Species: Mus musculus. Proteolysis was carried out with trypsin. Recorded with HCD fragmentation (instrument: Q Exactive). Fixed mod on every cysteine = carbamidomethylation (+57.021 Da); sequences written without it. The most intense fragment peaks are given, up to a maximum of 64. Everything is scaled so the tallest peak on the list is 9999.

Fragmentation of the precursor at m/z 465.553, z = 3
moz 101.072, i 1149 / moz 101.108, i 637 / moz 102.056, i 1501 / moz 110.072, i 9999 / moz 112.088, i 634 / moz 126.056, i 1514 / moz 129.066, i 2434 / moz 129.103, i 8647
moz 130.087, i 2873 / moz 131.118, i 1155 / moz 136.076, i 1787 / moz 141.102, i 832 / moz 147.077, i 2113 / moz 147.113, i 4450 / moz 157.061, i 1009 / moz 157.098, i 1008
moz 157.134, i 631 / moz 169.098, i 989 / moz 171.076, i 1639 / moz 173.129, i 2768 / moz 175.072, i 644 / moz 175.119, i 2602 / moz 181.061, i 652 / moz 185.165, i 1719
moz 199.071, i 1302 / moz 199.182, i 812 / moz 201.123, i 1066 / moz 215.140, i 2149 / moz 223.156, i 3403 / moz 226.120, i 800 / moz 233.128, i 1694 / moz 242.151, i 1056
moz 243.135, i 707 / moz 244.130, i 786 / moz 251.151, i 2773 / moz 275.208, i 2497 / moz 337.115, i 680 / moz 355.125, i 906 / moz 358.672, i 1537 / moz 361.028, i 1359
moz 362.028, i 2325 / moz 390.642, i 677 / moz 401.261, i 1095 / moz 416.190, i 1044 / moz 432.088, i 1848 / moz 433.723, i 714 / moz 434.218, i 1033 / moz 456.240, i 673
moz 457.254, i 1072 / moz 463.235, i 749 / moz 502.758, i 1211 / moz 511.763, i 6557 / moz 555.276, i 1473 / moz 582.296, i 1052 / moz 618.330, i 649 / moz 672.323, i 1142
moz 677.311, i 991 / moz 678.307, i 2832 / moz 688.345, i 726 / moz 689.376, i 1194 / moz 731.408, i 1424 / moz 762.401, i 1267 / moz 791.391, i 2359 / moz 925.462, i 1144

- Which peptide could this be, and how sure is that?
  [Gln->pyro-Glu]-QSSSPYEDKDKK (99%)

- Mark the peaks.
  101.072 -> immonium Q, 101.108 -> immonium K, 102.056 -> immonium E, 129.103 -> y1-H2O, 130.087 -> y1-NH3, 136.076 -> immonium Y, 147.113 -> y1, 171.076 -> a2, 181.061 -> b2-H2O, 199.071 -> b2, 275.208 -> y2, 355.125 -> b4-H2O, 463.235 -> y7^2, 502.758 -> y8-H2O^2, 511.763 -> y8^2, 555.276 -> y9^2, 762.401 -> y6, 925.462 -> y7

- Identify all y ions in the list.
  y1, y2, y6, y7, y8 and y9.